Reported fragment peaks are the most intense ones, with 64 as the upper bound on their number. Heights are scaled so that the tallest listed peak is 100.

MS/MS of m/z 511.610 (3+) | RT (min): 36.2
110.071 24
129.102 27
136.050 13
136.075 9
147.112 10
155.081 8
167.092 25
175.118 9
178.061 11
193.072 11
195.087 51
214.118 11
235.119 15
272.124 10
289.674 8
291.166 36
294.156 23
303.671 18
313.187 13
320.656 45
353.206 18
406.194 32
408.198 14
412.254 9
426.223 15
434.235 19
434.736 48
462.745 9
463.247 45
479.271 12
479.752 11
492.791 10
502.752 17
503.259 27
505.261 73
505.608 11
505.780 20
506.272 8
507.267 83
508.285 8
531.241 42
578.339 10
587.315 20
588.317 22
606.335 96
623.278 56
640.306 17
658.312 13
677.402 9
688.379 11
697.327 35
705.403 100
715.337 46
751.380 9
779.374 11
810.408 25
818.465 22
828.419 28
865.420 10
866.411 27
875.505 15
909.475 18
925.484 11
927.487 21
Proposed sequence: GHVNVVVIGH(+15.99)VDSGK
Match confidence: 0.75
Alternatives: -
Peak labels:
147.11 → y1 +K
291.17 → y3 +SG
406.19 → y4 +D
505.26 → y5 +V
658.31 → y6 +H(+15.99)
715.34 → y7 +G
828.42 → y8 +I
927.49 → y9 +V
195.09 → b2 +GH
294.16 → b3 +V
408.20 → b4 +N
507.27 → b5 +V
606.34 → b6 +V
303.67 → b6++
705.40 → b7 +V
353.21 → b7++
875.51 → b9 +IG
129.10 → y1-H2O
640.31 → y6-H2O
320.66 → y6-H2O++
697.33 → y7-H2O
810.41 → y8-H2O
909.48 → y9-H2O
688.38 → b7-NH3
505.78 → b10-H2O++
506.27 → b10-NH3++
167.09 → a2
479.27 → a5
578.34 → a6
505.61 → parent-H2O+++
214.12 → internal-VN
313.19 → internal-VNV
412.25 → internal-VNVV
110.07 → immonium H

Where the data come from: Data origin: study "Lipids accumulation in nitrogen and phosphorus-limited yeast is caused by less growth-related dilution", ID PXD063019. Species in the dataset: Yarrowia lipolytica and Rhodotorula toruloides. Digestion of the proteins employed trypsin. Acquired with HCD fragmentation.